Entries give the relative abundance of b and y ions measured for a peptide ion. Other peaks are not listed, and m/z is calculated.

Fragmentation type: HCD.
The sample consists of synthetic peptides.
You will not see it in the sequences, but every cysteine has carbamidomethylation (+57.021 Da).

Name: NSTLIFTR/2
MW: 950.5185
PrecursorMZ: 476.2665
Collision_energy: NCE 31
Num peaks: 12
175.1190 13 y1
202.0822 26 b2
268.6632 2 y4^2+
276.1666 9 y2
303.1299 6 b3
325.2052 1 y5^2+
416.2140 2 b4
423.2350 66 y3
536.3191 100 y4
649.4032 87 y5
750.4509 65 y6
837.4828 12 y7

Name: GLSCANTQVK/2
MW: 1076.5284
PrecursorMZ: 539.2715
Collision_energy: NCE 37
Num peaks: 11
147.1128 27 y1
171.1128 62 b2
246.1812 11 y2
258.1448 12 b3
374.2398 11 y3
410.7027 6 y7^2+
475.2875 29 y4
589.3304 35 y5
660.3675 100 y6
820.3982 33 y7
907.4302 60 y8

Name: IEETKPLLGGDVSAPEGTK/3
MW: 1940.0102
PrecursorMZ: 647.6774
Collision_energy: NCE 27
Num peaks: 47
147.1128 3 y1
243.1339 86 b2
248.1605 1 y2
266.1423 4 y5^2+
301.6609 1 y6^2+
305.1819 8 y3
345.1768 2 y7^2+
372.1765 9 b3
394.7111 5 y8^2+
406.2316 2 b7^2+
434.2245 1 y4
452.2245 2 y9^2+
462.7737 4 b8^2+
473.2242 5 b4
480.7353 1 y10^2+
491.2844 1 b9^2+
509.2460 1 y11^2+
519.7951 1 b10^2+
531.2773 44 y5
565.7880 3 y12^2+
577.3086 28 b11^2+
601.3192 4 b5
602.3144 25 y6
626.8428 6 b12^2+
670.3588 3 b13^2+
670.8564 16 y14^2+
689.3464 100 y7
698.3719 2 b6
705.8774 1 b14^2+
734.9039 10 y15^2+
785.4278 19 y16^2+
788.4149 15 y8
811.4560 10 b7
818.9250 1 b16^2+
849.9491 77 y17^2+
903.4418 6 y9
914.4703 48 y18^2+
924.5400 9 b8
960.4633 7 y10
981.5615 3 b9
1017.4847 22 y11
1038.5830 2 b10
1130.5688 3 y12
1153.6100 15 b11
1243.6528 1 y13
1252.6783 1 b12
1340.7056 12 y14

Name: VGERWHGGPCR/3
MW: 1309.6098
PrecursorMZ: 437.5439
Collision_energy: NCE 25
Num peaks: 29
157.0972 3 b2
175.1190 3 y1
216.6048 3 y3^2+
221.6241 1 b4^2+
245.1156 1 y4^2+
273.6263 2 y5^2+
286.1397 1 b3
314.6637 1 b5^2+
335.1496 1 y2
342.1557 6 y6^2+
383.1932 25 b6^2+
411.7039 12 b7^2+
432.2024 16 y3
435.1954 2 y7^2+
440.2146 10 b8^2+
442.2408 2 b4
488.7410 1 b9^2+
489.2238 12 y4
513.2460 5 y8^2+
546.2453 37 y5
568.7563 2 b10^2+
577.7673 15 y9^2+
606.2780 100 y10^2+
628.3202 2 b5
683.3042 1 y6
765.3791 2 b6
822.4006 1 b7
869.3835 1 y7
879.4220 1 b8

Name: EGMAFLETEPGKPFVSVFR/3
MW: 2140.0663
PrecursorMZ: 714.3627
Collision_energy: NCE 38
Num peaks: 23
175.1190 14 y1
187.0713 22 b2
318.1118 14 b3
322.1874 2 y2
389.1489 2 b4
421.2558 3 y3
426.2423 6 y7^2+
490.2898 4 y8^2+
508.2878 10 y4
518.8005 1 y9^2+
567.3269 22 y10^2+
607.3562 8 y5
682.3721 4 y12^2+
746.8934 6 y13^2+
754.4246 8 y6
803.4354 7 y14^2+
851.4774 100 y7
876.9696 2 y15^2+
1036.5939 8 y9
1133.6466 58 y10
1262.6892 5 y11
1363.7368 6 y12
1492.7794 3 y13

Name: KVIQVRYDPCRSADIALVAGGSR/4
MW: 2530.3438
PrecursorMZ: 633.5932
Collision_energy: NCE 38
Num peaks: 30
175.1190 34 y1
228.1707 4 b2
262.1510 3 y2
319.1725 4 y3
376.1939 43 y4
447.2310 90 y5
501.7902 5 b8^2+
546.2994 46 y6
563.6227 8 b14^3+
601.3174 5 b15^3+
624.9965 4 b16^3+
630.3319 2 b10^2+
655.3304 3 y18^3+
659.3835 18 y7
730.4206 8 y8
731.0394 9 y20^3+
738.4001 2 b20^3+
757.4073 8 b21^3+
765.3963 100 y15^2+
768.7341 31 y21^3+
787.4170 5 b13^2+
801.7569 30 y22^3+
843.5047 23 y9
844.9305 35 b14^2+
901.4725 11 b15^2+
936.9911 28 b16^2+
958.5316 4 y10
993.5331 11 b17^2+
1002.5731 19 b8
1116.6007 5 y12

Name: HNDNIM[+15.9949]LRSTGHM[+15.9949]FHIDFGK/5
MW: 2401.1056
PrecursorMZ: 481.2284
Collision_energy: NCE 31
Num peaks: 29
102.5708 2 y2^2+
147.1128 58 y1
204.1343 47 y2
252.1091 36 b2
290.1605 6 y5^2+
351.2027 100 y3
358.6899 15 y6^2+
367.1360 36 b3
400.1926 14 b10^3+
432.2242 20 y7^2+
464.8837 5 y12^3+
464.8861 5 b12^3+
466.2296 71 y4
481.1790 80 b4
505.7419 13 y8^2+
505.7455 13 b8^2+
513.8979 16 b13^3+
554.6121 21 y14^3+
574.2713 7 y9^2+
579.3137 32 y5
594.2631 20 b5
603.6239 26 y15^3+
608.6070 5 b15^3+
628.2960 21 b11^2+
696.8219 13 y12^2+
696.8255 13 b12^2+
716.3726 20 y6
770.3432 6 b13^2+
863.4410 24 y7

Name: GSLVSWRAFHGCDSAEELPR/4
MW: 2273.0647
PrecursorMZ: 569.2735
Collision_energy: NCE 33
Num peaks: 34
136.5895 6 y2^2+
145.0608 15 b2
175.1190 30 y1
193.1315 2 y3^2+
258.1448 16 b3
272.1717 92 y2
357.2133 2 b4
385.2558 56 y3
429.2350 6 b8^2+
514.2984 100 y4
571.2987 9 b10^2+
599.8094 5 b11^2+
635.7776 6 y11^2+
639.9602 19 y16^3+
643.3409 75 y5
672.9830 41 y17^3+
679.8248 8 b12^2+
710.6777 23 y18^3+
714.3781 24 y6
737.3383 36 b13^2+
744.8304 6 y13^2+
780.8542 32 b14^2+
801.4101 20 y7
816.3728 12 b15^2+
880.8941 18 b16^2+
915.9207 2 y15^2+
916.4371 15 y8
945.4154 7 b17^2+
959.4366 21 y16^2+
1004.5312 13 b9
1008.9709 2 y17^2+
1076.4677 7 y9
1133.4891 13 y10
1141.5901 10 b10

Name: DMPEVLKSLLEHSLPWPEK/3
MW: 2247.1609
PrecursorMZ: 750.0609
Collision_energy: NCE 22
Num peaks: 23
147.1128 11 y1
247.0747 14 b2
373.2082 17 y3
497.2613 13 y8^2+
656.3402 24 y5
685.3225 5 b6
696.8632 14 b12^2+
718.3826 11 y12^2+
740.3792 7 b13^2+
769.4243 8 y6
782.4301 10 y13^2+
796.9213 13 b14^2+
838.9722 13 y14^2+
845.4476 5 b15^2+
856.4564 18 y7
888.5063 14 y15^2+
938.4873 16 b16^2+
953.0276 13 y16^2+
993.5153 9 y8
1001.5540 100 y17^2+
1051.5350 9 b18^2+
1235.6418 4 y10
1255.6603 7 b11

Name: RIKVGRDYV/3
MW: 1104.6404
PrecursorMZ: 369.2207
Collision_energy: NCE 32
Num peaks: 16
118.0863 14 y1
199.6473 1 b3^2+
249.1815 12 b4^2+
270.1924 26 b2
281.1496 5 y2
355.7428 7 b6^2+
396.1765 1 y3
398.2874 52 b3
413.2563 100 b7^2+
494.7880 11 b8^2+
497.3558 2 b4
552.2776 3 y4
554.3773 2 b5
609.2991 87 y5
708.3675 30 y6
836.4625 3 y7

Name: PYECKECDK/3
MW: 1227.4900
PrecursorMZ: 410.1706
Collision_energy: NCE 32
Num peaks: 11
147.1128 100 y1
261.1234 42 b2
262.1397 38 y2
340.1576 18 y5^2+
390.1660 28 b3
420.1729 49 y6^2+
422.1704 67 y3
566.2259 47 y8^2+
679.3079 46 y5
839.3386 56 y6
968.3812 29 y7